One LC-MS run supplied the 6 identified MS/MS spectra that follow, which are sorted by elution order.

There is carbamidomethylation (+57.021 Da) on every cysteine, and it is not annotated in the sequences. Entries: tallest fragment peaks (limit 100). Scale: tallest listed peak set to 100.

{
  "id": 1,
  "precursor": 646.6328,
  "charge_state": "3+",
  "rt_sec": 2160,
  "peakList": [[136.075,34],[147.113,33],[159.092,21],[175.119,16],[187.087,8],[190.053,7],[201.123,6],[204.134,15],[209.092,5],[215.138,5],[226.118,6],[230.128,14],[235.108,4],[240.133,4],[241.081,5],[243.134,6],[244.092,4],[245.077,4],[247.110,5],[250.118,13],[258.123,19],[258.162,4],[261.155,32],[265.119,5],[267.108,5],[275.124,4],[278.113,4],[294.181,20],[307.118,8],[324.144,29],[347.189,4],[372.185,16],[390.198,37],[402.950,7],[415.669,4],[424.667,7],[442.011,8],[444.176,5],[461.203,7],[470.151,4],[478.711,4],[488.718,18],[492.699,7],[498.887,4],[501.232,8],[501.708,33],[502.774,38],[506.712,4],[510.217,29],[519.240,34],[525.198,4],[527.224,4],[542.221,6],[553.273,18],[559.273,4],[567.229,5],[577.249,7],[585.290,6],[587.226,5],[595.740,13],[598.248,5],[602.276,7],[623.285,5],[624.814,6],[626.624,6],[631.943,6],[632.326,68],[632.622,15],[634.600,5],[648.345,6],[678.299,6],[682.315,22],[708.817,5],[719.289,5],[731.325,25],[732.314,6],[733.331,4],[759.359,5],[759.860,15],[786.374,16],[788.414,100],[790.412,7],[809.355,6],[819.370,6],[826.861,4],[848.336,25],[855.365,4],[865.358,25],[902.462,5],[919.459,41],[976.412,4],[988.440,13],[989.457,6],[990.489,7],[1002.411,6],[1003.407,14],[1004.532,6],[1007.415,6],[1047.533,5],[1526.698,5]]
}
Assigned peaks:
147.11  y(1)
204.13  y(2)
261.16  y(3)
390.20  y(4)
519.24  y(5)
632.33  y(6)
788.41  y(8)
919.46  y(9)
324.14  b(2)
461.20  b(3)
719.29  b(5)
848.34  b(6)
424.67  b(6) 2+
510.22  b(7) 2+
372.19  y(4)-H2O
187.09  y(4)-NH3 2+
501.23  y(5)-H2O
415.67  b(6)-H2O 2+
1002.41  b(7)-NH3
501.71  b(7)-NH3 2+
567.23  b(8)-NH3 2+
595.74  b(9)-NH3 2+
215.14  internal-LE-CO
243.13  internal-LE
244.09  internal-EGG
267.11  internal-HE
275.12  internal-HH
159.09  immonium W
Candidates, best first:
- WHHEEEK(carb)MGVLEEGGK, 0.99
Mods: carbamylation on K7
Intensity explained: 49%
Protein's organism: Homo sapiens
Residues the ladder does not order: W1-H2, G9-V10

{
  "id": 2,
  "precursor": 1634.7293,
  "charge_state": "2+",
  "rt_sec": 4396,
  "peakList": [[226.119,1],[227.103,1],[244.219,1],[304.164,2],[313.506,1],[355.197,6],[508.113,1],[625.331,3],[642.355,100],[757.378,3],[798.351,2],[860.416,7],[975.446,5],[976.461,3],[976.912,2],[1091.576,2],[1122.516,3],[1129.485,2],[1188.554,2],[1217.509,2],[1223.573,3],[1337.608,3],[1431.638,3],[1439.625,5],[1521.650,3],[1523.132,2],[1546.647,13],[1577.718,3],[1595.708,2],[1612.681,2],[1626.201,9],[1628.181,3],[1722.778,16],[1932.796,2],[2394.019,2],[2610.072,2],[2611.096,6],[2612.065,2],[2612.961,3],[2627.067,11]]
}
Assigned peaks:
304.16  y(2)
642.36  y(5)
757.38  y(6)
975.45  y(8)
1122.52  y(9)
1223.57  y(10)
1337.61  y(11)
1722.78  y(15)
1439.63  y(25) 2+
860.42  b(8)
1188.55  b(11)
1431.64  b(13)
1546.65  b(14)
2627.07  b(24)
625.33  y(5)-NH3
1577.72  y(13)-NH3
2610.07  b(24)-NH3
1626.20  precursor-NH3 2+
226.12  internal-PQ
227.10  internal-PE
355.20  internal-PEK
2611.10  b(24)-NH3 M+1
Candidates, best first:
- AGVYPEKDQAENEDGAQENTFSMDPQLER, 0.90
Mods: none
Intensity explained: 85%
Protein's organism: Homo sapiens
Residues the ladder does not order: A1-Y4, P5-D8, Q9-E11, N12-E13, G15-E18, S22-M23, P25-L27, E28-R29

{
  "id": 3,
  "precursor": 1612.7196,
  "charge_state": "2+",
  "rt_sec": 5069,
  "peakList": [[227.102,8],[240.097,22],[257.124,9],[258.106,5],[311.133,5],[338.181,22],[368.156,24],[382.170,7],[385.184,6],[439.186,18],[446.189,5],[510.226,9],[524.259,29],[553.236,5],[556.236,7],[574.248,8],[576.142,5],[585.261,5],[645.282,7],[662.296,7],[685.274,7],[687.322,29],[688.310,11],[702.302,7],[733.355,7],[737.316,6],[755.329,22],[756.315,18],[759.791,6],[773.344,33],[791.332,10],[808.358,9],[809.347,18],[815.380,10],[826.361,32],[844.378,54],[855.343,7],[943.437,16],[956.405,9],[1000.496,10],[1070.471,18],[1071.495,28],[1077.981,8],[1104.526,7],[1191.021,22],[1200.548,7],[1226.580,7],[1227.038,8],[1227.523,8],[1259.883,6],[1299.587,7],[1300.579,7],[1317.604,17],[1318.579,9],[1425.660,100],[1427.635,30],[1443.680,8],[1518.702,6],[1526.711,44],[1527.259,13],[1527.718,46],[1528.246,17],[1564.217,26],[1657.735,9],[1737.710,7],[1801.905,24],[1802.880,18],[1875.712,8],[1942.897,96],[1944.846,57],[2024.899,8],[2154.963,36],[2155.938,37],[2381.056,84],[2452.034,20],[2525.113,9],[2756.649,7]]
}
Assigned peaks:
338.18  y(2)
524.26  y(3)
687.32  y(4)
815.38  y(5)
943.44  y(6)
1071.50  y(7)
1200.55  y(8)
1425.66  y(10)
1526.71  y(11)
1657.74  y(12)
1942.90  y(15)
2154.96  y(17)
1077.98  y(17) 2+
2381.06  y(19)
1191.02  y(19) 2+
1518.70  y(25) 2+
446.19  b(4)
574.25  b(5)
702.30  b(6)
773.34  b(7)
844.38  b(8)
1070.47  b(10)
2024.90  b(19)
1317.60  y(22)-NH3 2+
556.24  b(5)-H2O
685.27  b(6)-NH3
755.33  b(7)-H2O
756.32  b(7)-NH3
826.36  b(8)-H2O
227.10  internal-PE
257.12  internal-QQ
385.18  internal-QQQ
439.19  internal-PEPD
1527.72  y(11) M+1
Candidates, best first:
- STEQQQAAPEPDPSTMTPQEQQQYWYR, 0.99
Mods: none
Intensity explained: 62%
Protein's organism: Homo sapiens
Residues the ladder does not order: S1-T2, E3-Q4, P9-E10, P11-D12, P13-T15, P18-Q19, Y26-R27

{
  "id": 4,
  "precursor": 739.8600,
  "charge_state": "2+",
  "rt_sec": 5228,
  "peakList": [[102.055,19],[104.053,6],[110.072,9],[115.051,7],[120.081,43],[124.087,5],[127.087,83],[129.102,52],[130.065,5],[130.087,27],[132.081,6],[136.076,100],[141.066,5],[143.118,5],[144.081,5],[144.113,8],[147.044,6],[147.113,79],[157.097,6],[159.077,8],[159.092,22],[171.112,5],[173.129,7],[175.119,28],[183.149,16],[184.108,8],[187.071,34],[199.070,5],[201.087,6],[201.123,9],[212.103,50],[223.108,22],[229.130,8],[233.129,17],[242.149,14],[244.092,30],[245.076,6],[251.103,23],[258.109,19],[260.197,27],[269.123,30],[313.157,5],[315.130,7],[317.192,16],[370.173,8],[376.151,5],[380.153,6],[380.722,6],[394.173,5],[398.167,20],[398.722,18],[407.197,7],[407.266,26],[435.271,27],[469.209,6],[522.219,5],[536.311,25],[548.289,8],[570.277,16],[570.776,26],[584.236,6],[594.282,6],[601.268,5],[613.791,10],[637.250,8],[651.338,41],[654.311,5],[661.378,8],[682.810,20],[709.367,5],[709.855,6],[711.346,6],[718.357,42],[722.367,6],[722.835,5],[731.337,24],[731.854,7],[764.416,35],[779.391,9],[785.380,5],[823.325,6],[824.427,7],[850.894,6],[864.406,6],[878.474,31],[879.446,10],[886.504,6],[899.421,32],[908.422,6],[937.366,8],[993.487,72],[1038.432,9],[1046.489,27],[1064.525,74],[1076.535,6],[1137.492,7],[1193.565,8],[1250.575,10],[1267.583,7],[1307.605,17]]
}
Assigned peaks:
147.11  y(1)
260.20  y(2)
407.27  y(3)
536.31  y(4)
651.34  y(5)
764.42  y(6)
878.47  y(7)
993.49  y(8)
1064.53  y(9)
1193.57  y(10)
1250.58  y(11)
1307.61  y(12)
654.31  y(12) 2+
229.13  b(2)
601.27  b(6)
129.10  y(1)-H2O
130.09  y(1)-NH3
212.10  b(2)-NH3
269.12  b(3)-NH3
398.17  b(4)-NH3
469.21  b(5)-NH3
584.24  b(6)-NH3
144.11  a(1)
731.34  precursor-NH3 2+
244.09  internal-GGE
258.11  internal-GEA
315.13  internal-GGEA
102.06  immonium E
120.08  immonium F
Candidates, best first:
- (carb)-KGGEADNLDEFLK, 0.99
Mods: carbamylation on the N-terminus
Intensity explained: 47%
Protein's organism: Homo sapiens
Residues the ladder does not order: none

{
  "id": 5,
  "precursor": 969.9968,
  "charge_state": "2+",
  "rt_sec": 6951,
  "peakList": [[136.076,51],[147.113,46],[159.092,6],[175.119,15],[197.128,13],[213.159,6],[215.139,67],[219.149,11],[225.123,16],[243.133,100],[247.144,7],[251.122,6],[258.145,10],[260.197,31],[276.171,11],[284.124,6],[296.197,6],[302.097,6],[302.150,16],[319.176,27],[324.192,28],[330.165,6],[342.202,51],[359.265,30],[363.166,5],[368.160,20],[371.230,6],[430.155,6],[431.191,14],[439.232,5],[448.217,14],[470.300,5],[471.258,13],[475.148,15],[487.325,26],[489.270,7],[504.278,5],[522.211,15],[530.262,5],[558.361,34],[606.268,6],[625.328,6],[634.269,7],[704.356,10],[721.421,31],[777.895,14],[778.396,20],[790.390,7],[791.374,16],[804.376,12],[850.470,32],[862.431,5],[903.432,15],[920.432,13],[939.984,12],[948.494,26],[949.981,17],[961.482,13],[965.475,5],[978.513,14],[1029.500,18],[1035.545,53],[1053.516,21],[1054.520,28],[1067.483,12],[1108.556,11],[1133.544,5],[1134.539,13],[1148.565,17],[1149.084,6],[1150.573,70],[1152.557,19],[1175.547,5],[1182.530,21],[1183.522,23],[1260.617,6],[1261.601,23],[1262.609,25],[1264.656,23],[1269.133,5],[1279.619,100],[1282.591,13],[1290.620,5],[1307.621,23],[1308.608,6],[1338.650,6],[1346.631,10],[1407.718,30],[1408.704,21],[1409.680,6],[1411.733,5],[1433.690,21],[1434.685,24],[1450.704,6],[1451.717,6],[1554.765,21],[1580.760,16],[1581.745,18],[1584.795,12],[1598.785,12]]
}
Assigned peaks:
147.11  y(1)
260.20  y(2)
359.27  y(3)
487.33  y(4)
558.36  y(5)
721.42  y(6)
850.47  y(7)
978.51  y(8)
1035.55  y(9)
1150.57  y(10)
1279.62  y(11)
1450.70  y(12)
243.13  b(2)
342.20  b(3)
489.27  b(4)
470.30  y(4)-NH3
1133.54  y(10)-NH3
1261.60  y(11)-H2O
1433.69  y(12)-NH3
1580.76  y(13)-NH3
790.39  y(13)-H2O 2+
225.12  b(2)-H2O
324.19  b(3)-H2O
471.26  b(4)-H2O
215.14  a(2)
213.16  internal-LV
219.15  internal-VF-CO
247.14  internal-VF
302.10  internal-EDG
319.18  internal-FK(carb)
363.17  internal-YAQ
430.16  internal-EDGQ
448.22  internal-FK(carb)E
136.08  immonium Y
1262.61  y(11)-H2O M+1
1434.69  y(12)-NH3 M+1
1451.72  y(12) M+1
Candidates, best first:
- ELVFK(carb)EDGQEYAQVIK, 0.99
Mods: carbamylation on K5
Intensity explained: 56%
Residues the ladder does not order: E1-L2

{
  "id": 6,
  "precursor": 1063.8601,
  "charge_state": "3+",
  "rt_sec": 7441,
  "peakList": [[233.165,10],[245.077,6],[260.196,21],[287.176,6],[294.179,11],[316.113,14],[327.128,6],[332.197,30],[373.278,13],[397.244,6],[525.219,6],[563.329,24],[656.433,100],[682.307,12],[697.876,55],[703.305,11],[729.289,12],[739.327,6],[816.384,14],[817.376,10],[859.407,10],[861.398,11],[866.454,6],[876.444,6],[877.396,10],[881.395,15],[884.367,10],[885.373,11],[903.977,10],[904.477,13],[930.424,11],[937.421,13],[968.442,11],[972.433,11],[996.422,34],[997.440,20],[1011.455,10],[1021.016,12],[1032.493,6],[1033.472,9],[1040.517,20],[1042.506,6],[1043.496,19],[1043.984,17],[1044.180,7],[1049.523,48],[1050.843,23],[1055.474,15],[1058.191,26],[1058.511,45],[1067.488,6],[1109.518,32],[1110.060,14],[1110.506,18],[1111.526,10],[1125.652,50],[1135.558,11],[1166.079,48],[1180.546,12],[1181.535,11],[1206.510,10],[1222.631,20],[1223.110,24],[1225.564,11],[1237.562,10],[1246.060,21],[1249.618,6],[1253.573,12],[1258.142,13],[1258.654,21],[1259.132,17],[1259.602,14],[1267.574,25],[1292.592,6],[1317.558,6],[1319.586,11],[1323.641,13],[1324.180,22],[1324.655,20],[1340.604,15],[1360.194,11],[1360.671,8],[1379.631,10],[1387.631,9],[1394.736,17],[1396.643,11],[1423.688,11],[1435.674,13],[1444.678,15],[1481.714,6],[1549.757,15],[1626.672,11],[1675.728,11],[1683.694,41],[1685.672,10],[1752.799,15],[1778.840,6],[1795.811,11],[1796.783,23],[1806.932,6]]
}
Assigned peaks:
260.20  y(2)
373.28  y(3)
656.43  y(6)
1125.65  y(10)
563.33  y(10) 2+
1394.74  y(13)
697.88  y(13) 2+
1806.93  y(17)
903.98  y(17) 2+
1040.52  y(19) 2+
1166.08  y(22) 2+
1222.63  y(23) 2+
1258.14  y(24) 2+
1323.64  y(25) 2+
1423.69  y(27) 2+
859.41  b(8)
1110.51  b(11)
1795.81  b(17)
1267.57  b(24) 2+
1249.62  y(24)-NH3 2+
327.13  b(3)-NH3
729.29  b(7)-NH3
1058.19  precursor-NH3 3+
316.11  internal-DEA
397.24  internal-PSVL
682.31  internal-PDPEKD
904.48  y(17) 2+ M+1
1258.65  y(24) 2+ M+1
Candidates, best first:
- (carb)-GKDEAMAIGGHWSPSLDGPDPEKDPSVLIK, 0.90
Mods: carbamylation on the N-terminus
Intensity explained: 37%
Protein's organism: Homo sapiens
Residues the ladder does not order: G1-D3, E4-A5, G9-H11, W12-S13, P14-D17, G18-D20, P21-D24, P25-V27, I29-K30

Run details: organism=Homo sapiens. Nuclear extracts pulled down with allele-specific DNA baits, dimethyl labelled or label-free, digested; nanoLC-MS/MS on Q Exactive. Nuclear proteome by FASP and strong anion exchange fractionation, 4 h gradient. The sample: strain: LoVo. Digest: trypsin. These are HCD spectra.